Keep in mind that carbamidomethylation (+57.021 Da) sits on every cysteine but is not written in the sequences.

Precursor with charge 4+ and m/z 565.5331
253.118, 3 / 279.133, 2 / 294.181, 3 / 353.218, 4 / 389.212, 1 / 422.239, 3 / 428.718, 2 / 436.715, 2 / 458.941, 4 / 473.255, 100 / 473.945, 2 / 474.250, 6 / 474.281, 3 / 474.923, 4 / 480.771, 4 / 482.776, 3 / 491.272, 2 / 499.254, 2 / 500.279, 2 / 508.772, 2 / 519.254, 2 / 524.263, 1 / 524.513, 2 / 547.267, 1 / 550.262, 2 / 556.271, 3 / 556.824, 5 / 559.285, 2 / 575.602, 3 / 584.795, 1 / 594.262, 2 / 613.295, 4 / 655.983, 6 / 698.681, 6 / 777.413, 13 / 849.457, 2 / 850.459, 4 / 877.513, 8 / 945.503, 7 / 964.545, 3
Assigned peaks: [(294.181, "y2"), (389.212, "y7(2+)"), (422.239, "y4"), (575.602, "b15(3+)"), (613.295, "b16(3+)"), (655.983, "b18(3+)"), (698.681, "b19(3+)")]
Likeliest peptide: M(+15.99)REIVHIQGGQCGNQIGAKF, strong
Chemical formula: C95H155N31O29S2; Calculated mass: 2258.1048 Da; Intensity explained: 11%; Cleavages seen: 5 of 19; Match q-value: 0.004; Source protein: Tubulin beta-1/beta-2 chain (TUBB1, P04690); Species: Chlamydomonas reinhardtii; Neutral mass: 2258.103 Da

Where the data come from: The sample was prepared from Chlamydomonas reinhardtii. Sample details: run type: fraction series; strain: UTEX 90; material: whole-cell native extract; treatment: DSSO crosslinking (0.5 mM, 1 hour); extract: size exclusion chromatography fraction of native extract; fraction: SEC fraction 10. Protease: chymotrypsin. Acquired on Orbitrap Fusion Lumos with CID.